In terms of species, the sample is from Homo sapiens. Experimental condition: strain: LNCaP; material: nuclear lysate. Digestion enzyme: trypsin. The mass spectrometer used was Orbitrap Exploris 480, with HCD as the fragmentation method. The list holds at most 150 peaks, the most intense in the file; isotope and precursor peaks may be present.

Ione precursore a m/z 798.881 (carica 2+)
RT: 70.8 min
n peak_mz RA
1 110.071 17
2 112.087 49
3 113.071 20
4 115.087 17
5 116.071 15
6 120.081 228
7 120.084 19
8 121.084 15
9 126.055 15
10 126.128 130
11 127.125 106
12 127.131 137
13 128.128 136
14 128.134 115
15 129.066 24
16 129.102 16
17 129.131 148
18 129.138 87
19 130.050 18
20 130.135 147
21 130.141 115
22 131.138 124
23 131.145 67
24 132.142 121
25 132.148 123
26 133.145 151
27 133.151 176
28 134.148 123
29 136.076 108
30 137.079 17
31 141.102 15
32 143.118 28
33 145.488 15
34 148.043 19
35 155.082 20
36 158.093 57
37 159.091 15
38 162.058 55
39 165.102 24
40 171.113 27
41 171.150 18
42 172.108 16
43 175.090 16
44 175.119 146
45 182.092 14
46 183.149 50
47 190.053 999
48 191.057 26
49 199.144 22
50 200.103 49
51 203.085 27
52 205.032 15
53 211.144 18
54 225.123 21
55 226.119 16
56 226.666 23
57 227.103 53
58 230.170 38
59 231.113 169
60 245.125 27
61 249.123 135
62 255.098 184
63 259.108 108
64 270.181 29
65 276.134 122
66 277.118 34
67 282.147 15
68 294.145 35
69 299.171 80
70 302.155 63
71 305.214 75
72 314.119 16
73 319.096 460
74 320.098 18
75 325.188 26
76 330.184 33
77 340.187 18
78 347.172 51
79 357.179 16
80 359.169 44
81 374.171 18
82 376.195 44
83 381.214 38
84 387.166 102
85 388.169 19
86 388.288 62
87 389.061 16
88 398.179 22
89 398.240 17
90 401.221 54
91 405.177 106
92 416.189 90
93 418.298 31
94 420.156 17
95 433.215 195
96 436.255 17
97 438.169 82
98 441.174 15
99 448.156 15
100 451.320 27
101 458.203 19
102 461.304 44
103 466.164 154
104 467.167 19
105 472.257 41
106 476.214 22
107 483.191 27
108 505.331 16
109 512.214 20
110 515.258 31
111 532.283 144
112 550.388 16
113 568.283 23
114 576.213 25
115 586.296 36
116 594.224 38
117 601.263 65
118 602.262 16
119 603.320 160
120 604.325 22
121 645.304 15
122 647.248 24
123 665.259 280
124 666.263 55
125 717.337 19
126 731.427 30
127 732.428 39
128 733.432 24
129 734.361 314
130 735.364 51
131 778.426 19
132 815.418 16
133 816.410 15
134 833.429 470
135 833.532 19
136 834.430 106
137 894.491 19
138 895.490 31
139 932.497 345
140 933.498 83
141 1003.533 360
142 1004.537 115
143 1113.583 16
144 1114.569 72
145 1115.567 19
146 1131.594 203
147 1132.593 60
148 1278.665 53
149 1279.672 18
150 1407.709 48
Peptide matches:
1. (+42.01)-M(+15.99)EFQAVVMAVGGGSR	99%
PTMs: acetylation on the N-terminus and oxidation on M1
Molecular formula: C67H109N19O22S2
Monoisotopic mass: 1595.7436 Da
Backbone bonds with an ion: 12 of 14
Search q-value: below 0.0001
Source protein: Translation initiation factor eIF2B subunit gamma (EIF2B3, Q9NR50)
Organism: Homo sapiens
Order taken from the database: G12-S14
Ions assigned:
| m/z | ion |
|---|---|
| 175.119 | y1 |
| 376.195 | y4 |
| 433.215 | y5 |
| 532.283 | y6 |
| 603.320 | y7 |
| 734.361 | y8 |
| 833.429 | y9 |
| 932.497 | y10 |
| 1003.533 | y11 |
| 1131.594 | y12 |
| 1278.665 | y13 |
| 1407.709 | y14 |
| 190.053 | b1 |
| 319.096 | b2 |
| 466.164 | b3 |
| 594.224 | b4 |
| 665.259 | b5 |
| 158.093 | y1-17 |
| 245.125 | y2-17 |
| 359.169 | y4-17 |
| 416.189 | y5-17 |
| 515.258 | y6-17 |
| 586.296 | y7-17 |
| 717.337 | y8-17 |
| 815.418 | y9-18 |
| 816.410 | y9-17 |
| 1113.583 | y12-18 |
| 1114.569 | y12-17 |
| 255.098 | b2-64 |
| 448.156 | b3-18 |
| 576.213 | b4-18 |
| 601.263 | b5-64 |
| 647.248 | b5-18 |
| 162.058 | a1 |
| 438.169 | a3 |
| 143.118 | internal AV-28 |
| 171.113 | internal AV |
| 171.150 | internal VV-28 |
| 172.108 | internal QA-28 |
| 175.090 | internal MA-28 |
| 199.144 | internal VV |
| 200.103 | internal QA |
| 203.085 | internal MA |
| 249.123 | internal EF-28 |
| 259.108 | internal EF-18 |
| 270.181 | internal AVV |
| 276.134 | internal FQ |
| 277.118 | internal EF |
| 299.171 | internal QAV |
| 302.155 | internal VMA |
| 330.184 | internal VVM |
| 347.172 | internal FQA |
| 387.166 | internal EFQ-18 |
| 398.240 | internal QAVV |
| 401.221 | internal AVVM |
| 405.177 | internal EFQ |
| 476.214 | internal EFQA |
| 112.087 | imm. R-17 |
| 120.081 | imm. F |
| 126.128 | tag reporter |
| 127.125 | tag reporter |
| 127.131 | tag reporter |
| 128.128 | tag reporter |
| 128.134 | tag reporter |
| 129.131 | tag reporter |
| 129.138 | tag reporter |
| 130.135 | tag reporter |
| 130.141 | tag reporter |
| 131.138 | tag reporter |
| 131.145 | tag reporter |
| 132.142 | tag reporter |
| 132.148 | tag reporter |
| 133.145 | tag reporter |
| 133.151 | tag reporter |
| 134.148 | tag reporter |
| 121.084 | imm. F 13C |
| 191.057 | b1 13C |
| 320.098 | b2 13C |
| 388.169 | internal EFQ-18 13C |
| 467.167 | b3 13C |
| 602.262 | b5-64 13C |
| 604.325 | y7 13C |
| 666.263 | b5 13C |
| 735.364 | y8 13C |
| 834.430 | y9 13C |
| 933.498 | y10 13C |
| 1004.537 | y11 13C |
| 1115.567 | y12-17 13C |
| 1132.593 | y12 13C |
| 1279.672 | y13 13C |